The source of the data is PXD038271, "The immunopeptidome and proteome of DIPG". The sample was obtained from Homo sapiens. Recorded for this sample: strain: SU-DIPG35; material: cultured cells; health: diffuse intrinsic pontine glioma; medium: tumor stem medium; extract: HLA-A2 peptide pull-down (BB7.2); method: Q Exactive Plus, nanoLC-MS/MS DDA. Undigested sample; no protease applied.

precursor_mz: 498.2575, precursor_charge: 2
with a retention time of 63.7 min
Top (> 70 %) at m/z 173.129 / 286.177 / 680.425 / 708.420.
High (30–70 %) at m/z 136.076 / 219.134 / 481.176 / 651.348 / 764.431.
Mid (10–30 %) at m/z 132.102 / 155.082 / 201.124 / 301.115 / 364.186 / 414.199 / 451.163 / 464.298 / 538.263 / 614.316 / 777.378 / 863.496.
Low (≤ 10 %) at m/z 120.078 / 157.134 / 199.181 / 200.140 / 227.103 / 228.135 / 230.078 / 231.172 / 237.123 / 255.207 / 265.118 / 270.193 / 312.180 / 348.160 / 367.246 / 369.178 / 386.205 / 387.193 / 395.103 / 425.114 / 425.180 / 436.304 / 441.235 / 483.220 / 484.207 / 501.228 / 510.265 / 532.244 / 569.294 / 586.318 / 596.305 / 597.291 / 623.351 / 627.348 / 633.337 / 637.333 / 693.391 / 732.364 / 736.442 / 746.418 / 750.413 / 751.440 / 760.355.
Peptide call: SLADNLYTV, 98%
PTMs: none; Explained intensity: 31%; Bond coverage: 4 of 8; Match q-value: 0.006; Organism: Homo sapiens
Annotated peaks:
ion	m/z
Y immonium	136.076
a2	173.129
b2	201.124
y2	219.134
internal ADN	301.115
y3-18	364.186
b4-18	369.178
internal LADN	414.199
b5-18	483.220
b5-17	484.207
b5	501.228
a6	586.318
b6-18	596.305
b6-17	597.291
b6	614.316
b7-17	760.355
b7	777.378
Apparently also in the isolation window: RLPPPFPGL (2+), giving y1 132.102, b2 270.193, y3 286.177, b3 367.246, b4 464.298, y6 627.348, b6 708.420